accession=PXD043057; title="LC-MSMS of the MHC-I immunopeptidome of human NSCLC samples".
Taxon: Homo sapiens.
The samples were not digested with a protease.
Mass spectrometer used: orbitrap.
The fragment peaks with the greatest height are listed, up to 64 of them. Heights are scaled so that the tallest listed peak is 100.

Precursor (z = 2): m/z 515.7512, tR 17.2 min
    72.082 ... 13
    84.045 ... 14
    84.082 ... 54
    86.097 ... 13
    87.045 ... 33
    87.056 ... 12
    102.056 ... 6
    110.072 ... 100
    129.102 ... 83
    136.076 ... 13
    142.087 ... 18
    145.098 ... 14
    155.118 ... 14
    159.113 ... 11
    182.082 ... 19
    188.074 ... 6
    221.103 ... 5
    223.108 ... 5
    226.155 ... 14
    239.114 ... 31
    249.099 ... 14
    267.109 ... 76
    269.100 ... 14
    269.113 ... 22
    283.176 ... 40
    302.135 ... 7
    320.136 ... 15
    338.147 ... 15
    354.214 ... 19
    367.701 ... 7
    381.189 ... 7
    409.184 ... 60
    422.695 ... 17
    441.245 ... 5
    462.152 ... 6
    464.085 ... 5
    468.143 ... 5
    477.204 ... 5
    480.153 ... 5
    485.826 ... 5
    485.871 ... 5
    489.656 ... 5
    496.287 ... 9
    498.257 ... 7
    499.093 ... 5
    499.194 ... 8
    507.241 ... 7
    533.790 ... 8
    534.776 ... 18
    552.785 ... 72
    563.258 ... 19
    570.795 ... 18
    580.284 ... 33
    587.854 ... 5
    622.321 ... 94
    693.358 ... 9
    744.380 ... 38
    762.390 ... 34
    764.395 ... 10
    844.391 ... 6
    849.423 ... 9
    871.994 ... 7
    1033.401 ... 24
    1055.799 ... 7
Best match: HEAAPGKASY [firm]
Mods: none
Precursor mass error: -0.1 ppm
Protein match: SLAM family member 8 (SLAMF8, Q9P0V8)
Protein positions: 222-231
Protein's organism: Homo sapiens
Observed mass: 1029.488 Da
Residues whose order the peaks leave open: H1-E2, P5-G6, K7-A8
Identified fragments:
182.08 y1 +Y
269.11 y2 +S
622.32 y6
693.36 y7 +A
764.40 y8 +A
267.11 b2 +HE
338.15 b3 +A
409.18 b4 +A
563.26 b6 +PG
762.39 b8 +KA
849.42 b9 +S
249.10 b2-H2O
320.14 b3-H2O
744.38 b8-H2O
239.11 a2
381.19 a4
507.24 prec-NH3++
283.18 int(PGK)
354.21 int(APGK)
441.25 int(PGKAS)
84.05 imm. E-H2O
84.08 imm. K-NH3
102.06 imm. E
110.07 imm. H
136.08 imm. Y